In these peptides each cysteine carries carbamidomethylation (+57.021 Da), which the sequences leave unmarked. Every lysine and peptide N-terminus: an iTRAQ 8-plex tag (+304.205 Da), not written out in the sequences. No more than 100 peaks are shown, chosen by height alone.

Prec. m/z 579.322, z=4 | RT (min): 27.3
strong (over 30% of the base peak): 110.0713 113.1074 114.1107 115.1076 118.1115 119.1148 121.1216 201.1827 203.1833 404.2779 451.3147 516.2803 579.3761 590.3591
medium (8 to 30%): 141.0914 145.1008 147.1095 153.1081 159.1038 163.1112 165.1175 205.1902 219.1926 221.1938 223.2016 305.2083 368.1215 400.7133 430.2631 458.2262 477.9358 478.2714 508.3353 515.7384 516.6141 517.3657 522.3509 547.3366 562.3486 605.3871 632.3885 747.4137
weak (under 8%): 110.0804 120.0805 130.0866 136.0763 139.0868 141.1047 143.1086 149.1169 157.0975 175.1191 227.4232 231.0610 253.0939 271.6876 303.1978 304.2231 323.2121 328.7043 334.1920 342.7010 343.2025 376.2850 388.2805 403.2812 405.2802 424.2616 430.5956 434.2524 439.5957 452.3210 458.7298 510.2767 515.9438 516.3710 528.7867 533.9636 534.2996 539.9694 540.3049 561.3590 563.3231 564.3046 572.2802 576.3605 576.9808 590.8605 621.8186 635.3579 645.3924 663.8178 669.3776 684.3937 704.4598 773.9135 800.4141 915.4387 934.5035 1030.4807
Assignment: VIN[Deamidated]DKHDDVM[Oxidation]AK [near certain, 99%]
Formula: C79[13C]21H168N25[15N]3O31S; Matched intensity: 62%; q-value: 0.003
Assignments: 451.3147 is y1, 522.3509 is y2, 404.2779 is b1, 517.3657 is b2, 632.3885 is b3, 747.4137 is b4, 590.3591 is b5^2+, 439.5957 is b6^3+, 477.9358 is b7^3+, 773.9135 is b8^2+, 516.2803 is b8^3+, 605.3871 is y3-CH4SO, 704.4598 is y4-CH4SO, 934.5035 is y6-CH4SO, 376.2850 is a1, 563.3231 is parent-CH4SO^4+, 800.4141 is internal N[Deamidated]DKH, 110.0713 is Imm-H, 305.2083 is cleaved tag, 113.1074 is reporter, 114.1107 is reporter, 115.1076 is reporter, 118.1115 is reporter, 119.1148 is reporter, 121.1216 is reporter, 405.2802 is b1 iso1, 452.3210 is y1 iso1, 478.2714 is b7^3+ iso1, 516.6141 is b8^3+ iso1, 590.8605 is b5^2+ iso1

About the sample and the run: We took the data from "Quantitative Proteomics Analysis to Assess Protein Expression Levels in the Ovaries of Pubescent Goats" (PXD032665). The specimen is from Capra hircus. Conditions of this sample: strain: Anhui white goat; material: ovary; itraq mix: prepubertal and pubertal ovaries. The proteins had been digested by trypsin. Source instrument: Q Exactive HF.